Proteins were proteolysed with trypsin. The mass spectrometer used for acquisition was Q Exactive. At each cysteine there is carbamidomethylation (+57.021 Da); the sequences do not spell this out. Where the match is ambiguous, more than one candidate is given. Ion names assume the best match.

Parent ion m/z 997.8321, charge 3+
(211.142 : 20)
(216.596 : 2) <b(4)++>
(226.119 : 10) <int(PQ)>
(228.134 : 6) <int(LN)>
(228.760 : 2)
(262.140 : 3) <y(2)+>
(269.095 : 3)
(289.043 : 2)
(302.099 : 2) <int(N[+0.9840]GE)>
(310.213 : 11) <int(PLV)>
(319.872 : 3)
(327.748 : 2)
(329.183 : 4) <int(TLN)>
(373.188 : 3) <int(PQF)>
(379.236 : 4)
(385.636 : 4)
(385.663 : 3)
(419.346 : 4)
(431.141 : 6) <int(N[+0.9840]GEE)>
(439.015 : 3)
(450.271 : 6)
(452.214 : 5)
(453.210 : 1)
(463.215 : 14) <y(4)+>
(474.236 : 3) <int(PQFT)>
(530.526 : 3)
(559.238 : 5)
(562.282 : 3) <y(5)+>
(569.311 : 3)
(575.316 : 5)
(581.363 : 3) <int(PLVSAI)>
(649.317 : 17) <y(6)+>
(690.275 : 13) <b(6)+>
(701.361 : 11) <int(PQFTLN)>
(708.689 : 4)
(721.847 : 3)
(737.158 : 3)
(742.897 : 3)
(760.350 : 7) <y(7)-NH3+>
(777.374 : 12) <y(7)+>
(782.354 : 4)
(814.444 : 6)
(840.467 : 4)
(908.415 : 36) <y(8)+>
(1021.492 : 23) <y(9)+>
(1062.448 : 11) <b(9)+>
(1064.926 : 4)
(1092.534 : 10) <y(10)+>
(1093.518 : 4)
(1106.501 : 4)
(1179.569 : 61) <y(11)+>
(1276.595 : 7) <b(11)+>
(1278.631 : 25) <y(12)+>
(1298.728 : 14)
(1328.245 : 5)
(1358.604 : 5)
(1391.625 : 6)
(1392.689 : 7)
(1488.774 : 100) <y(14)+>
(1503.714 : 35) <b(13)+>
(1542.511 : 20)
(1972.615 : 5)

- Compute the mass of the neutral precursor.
  A neutral mass of 2990.474 Da follows from (m/z − 1.00728) × 3.

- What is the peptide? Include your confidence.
  MKN[+0.9840]GEEPQFTLNIPLVSAIMQSVSNDK
Conf.: 90%

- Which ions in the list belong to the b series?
  b4, b6, b9, b11 and b13.

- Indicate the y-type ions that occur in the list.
  y2, y4, y5, y6, y7, y8, y9, y10, y11, y12 and y14.